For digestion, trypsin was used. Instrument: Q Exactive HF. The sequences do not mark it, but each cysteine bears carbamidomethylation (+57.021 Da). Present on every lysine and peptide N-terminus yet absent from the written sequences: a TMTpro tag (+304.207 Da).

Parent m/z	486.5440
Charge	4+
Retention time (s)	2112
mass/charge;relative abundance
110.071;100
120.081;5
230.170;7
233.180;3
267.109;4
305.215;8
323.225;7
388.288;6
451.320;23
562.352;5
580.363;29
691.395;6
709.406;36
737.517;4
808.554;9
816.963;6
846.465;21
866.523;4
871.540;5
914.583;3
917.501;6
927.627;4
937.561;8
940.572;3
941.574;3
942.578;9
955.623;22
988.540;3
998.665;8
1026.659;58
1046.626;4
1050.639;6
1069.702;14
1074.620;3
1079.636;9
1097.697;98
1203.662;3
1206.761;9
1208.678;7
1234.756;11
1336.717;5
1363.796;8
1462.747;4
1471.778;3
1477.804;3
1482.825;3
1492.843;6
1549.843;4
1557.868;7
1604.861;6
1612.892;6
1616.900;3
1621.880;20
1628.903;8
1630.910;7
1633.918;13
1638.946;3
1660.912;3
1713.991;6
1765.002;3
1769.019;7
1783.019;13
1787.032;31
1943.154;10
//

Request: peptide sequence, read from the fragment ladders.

Converting the precursor at m/z 486.5440 (4+) to neutral mass gives 1942.147 Da.

y series, read from the C-terminus, beginning at water plus a proton (19.018):
y1 451.320: +432.302 = K(+304.21)
y2 580.363: +129.043 = E
y3 709.406: +129.043 = E
y4 846.465: +137.059 = H
y5 917.501: +71.036 = A
y6 988.540: +71.039 = A
Gap from the last y ion to MH+: 954.61 = an unassigned stretch

b series, N-terminal residue first, counted from a proton (1.007):
b1 737.517: +736.510 = K(+304.21) with the terminal +304.21
b2 808.554: +71.037 = A
b3 955.623: +147.069 = F
b4 1026.659: +71.036 = A
b5 1097.697: +71.038 = A
b6 1234.756: +137.059 = H
b7 1363.796: +129.040 = E
b8 1492.843: +129.047 = E
Delta (MH+ - H2O - last b): 432.30 = K(+304.21)

Peptide match KAFAAHEEK; calc. mass 1942.146 Da.

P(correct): 0.99
Matched peaks: 110.071 H immonium | 120.081 F immonium | 267.109 internal HE | 305.215 whole tag | 451.320 y(1) | 562.352 y(2)-H2O | 580.363 y(2) | 691.395 y(3)-H2O | 709.406 y(3) | 737.517 b(1) | 808.554 b(2) | 846.465 y(4) | 917.501 y(5) | 927.627 a(3) | 955.623 b(3) | 988.540 y(6) | 998.665 a(4) | 1026.659 b(4) | 1069.702 a(5) | 1097.697 b(5) | 1206.761 a(6) | 1234.756 b(6) | 1363.796 b(7) | 1492.843 b(8) | 1943.154 precursor